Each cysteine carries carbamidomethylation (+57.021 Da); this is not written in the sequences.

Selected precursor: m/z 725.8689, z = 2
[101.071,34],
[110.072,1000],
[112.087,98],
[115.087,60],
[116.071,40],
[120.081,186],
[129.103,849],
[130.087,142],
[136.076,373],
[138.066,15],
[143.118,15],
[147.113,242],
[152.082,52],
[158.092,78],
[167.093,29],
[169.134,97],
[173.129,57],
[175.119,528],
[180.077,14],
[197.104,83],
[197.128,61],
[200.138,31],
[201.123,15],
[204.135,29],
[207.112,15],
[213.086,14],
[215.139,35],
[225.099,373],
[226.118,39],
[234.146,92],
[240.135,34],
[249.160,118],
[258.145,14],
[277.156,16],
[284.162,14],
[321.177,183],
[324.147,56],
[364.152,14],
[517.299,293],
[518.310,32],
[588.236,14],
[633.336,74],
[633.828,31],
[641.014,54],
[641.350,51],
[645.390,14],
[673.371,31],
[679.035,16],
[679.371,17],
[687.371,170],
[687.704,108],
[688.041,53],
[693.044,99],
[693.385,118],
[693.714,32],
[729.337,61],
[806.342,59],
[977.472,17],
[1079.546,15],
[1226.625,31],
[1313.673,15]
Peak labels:
ion	m/z
y1 +K	147.113
y2 +S	234.146
y3 +S	321.177
y5 +PV	517.299
y6 +K	645.390
y11	1226.625
y12 +S	1313.673
b2 +HS	225.099
b5 +FSE	588.236
b7 +FA	806.342
y1-H2O	129.103
y1-NH3	130.087
a2	197.104
internal PV-CO	169.134
internal PV	197.128
internal AK	200.138
internal PVS	284.162
internal FSE	364.152
imm(H)	110.072
imm(F)	120.081
Likeliest peptide: HSFSEFAKPVSSK - very high, 99%
Matched intensity: 58%
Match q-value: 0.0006
Measured neutral mass: 1449.723 Da
Residues whose order the peaks leave open: F3-E5, F6-A7, P9-V10

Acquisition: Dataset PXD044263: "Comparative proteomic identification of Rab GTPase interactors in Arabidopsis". The biological material was derived from Arabidopsis thaliana. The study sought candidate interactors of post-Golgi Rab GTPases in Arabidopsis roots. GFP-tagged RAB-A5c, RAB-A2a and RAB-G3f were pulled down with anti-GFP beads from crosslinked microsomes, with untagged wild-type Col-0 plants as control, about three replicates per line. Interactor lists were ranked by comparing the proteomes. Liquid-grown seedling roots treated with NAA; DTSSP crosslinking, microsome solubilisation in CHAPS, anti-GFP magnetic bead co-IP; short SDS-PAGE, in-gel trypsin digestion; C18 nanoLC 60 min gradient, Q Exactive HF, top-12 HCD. Sample details: strain: Col-0; material: roots; treatment: naphthyl acetic acid; dose: 5 µM; time: 3 days after treatment (17 days growth); medium: 0.3x Murashige and Skoog, 1% sucrose, liquid; extract: anti-GFP co-immunoprecipitation of crosslinked microsomes. Digest: trypsin.